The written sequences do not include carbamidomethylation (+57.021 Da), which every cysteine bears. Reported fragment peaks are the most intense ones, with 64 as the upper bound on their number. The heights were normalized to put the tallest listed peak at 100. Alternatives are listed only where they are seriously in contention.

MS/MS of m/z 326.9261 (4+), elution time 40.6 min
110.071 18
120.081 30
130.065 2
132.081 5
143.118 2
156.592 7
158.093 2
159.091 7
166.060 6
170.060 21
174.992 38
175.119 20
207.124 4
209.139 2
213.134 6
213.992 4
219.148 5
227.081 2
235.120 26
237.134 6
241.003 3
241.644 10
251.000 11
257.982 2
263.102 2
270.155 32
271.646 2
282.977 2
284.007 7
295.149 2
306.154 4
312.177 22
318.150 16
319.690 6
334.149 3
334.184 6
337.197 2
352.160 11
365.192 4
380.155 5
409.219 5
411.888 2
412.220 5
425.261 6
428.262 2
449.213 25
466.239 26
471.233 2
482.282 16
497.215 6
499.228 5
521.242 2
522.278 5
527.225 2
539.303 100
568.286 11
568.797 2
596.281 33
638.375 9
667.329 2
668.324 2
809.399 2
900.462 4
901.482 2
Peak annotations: imm(H) 110.071; imm(F) 120.081; y2²⁺ 156.592; y1-NH3 158.093; y1 175.119; PH-CO internal 207.124; HV-CO internal 209.139; y3²⁺ 213.134; PH internal 235.120; HV internal 237.134; y4²⁺ 241.644; DF internal 263.102; y5²⁺ 270.155; y2-NH3 295.149; b3 306.154; y2 312.177; y6²⁺ 319.690; PHV internal 334.184; HVD internal 352.160; GGLH internal 365.192; y11³⁺ 411.888; y3 425.261; PHVD internal 449.213; y4 482.282; HVDF internal 499.228; y5-NH3 522.278; y5 539.303; y10²⁺ 568.797; PHVDF internal 596.281; y6 638.375; y8 900.462
Candidates:
* APHVDFVGGLHR (confidence 99%)
Modified residues: none; Molecular formula: C59H89N19O15; Precursor error: -2.5 ppm; Protein: Tripeptidyl-peptidase 1 (TPP1, O14773); Residues: 164-175; Protein's organism: Homo sapiens; Precursor neutral mass: 1303.675 Da; Order not shown by the fragments: D5-F6

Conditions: The sample was obtained from Homo sapiens. Tandem mass spectra were obtained by HCD.